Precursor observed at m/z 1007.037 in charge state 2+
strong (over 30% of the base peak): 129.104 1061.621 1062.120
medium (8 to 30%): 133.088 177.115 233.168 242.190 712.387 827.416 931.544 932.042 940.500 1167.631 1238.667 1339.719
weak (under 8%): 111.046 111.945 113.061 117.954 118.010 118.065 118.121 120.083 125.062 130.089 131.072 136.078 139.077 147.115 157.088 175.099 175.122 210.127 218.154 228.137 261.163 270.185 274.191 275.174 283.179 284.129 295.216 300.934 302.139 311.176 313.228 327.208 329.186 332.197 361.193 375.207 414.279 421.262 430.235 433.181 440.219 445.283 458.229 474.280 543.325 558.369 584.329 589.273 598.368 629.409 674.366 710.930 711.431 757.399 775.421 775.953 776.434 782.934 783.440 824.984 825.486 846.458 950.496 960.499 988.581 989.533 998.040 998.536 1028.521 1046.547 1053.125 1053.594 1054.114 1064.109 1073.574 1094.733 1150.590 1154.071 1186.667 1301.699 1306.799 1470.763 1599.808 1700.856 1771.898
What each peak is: 120.083 [immonium F], 136.078 [immonium Y], 175.122 [y1], 242.190 [b2], 274.191 [y2], 284.129 [int ATE-H2O], 295.216 [b3-H2O], 302.139 [int ATE], 313.228 [b3], 414.279 [b4], 421.262 [y3], 430.235 [int KATE], 433.181 [int ATEM], 543.325 [b5], 584.329 [y4], 674.366 [b6], 712.387 [y5], 757.399 [b7-H2O], 827.416 [y6], 846.458 [b8], 940.500 [y7], 950.496 [y16^2+], 960.499 [b9], 998.040 [precursor-H2O^2+], 998.536 [precursor-NH3^2+], 1053.594 [y8], 1073.574 [b10], 1167.631 [y9], 1186.667 [b11], 1238.667 [y10], 1301.699 [b12], 1339.719 [y11], 1470.763 [y12], 1599.808 [y13], 1700.856 [y14], 1771.898 [y15]
Peptide call: IKATEMTANLIDQYFVR
Estimated probability: 99%
Modified residues: none; Elemental formula: C90H145N23O27S; Bonds covered: 16 of 16; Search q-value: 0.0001; Neutral mass: 2012.059 Da

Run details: Proteins were cut into peptides with trypsin. MS/MS on Q Exactive HF-X, fragmentation by HCD.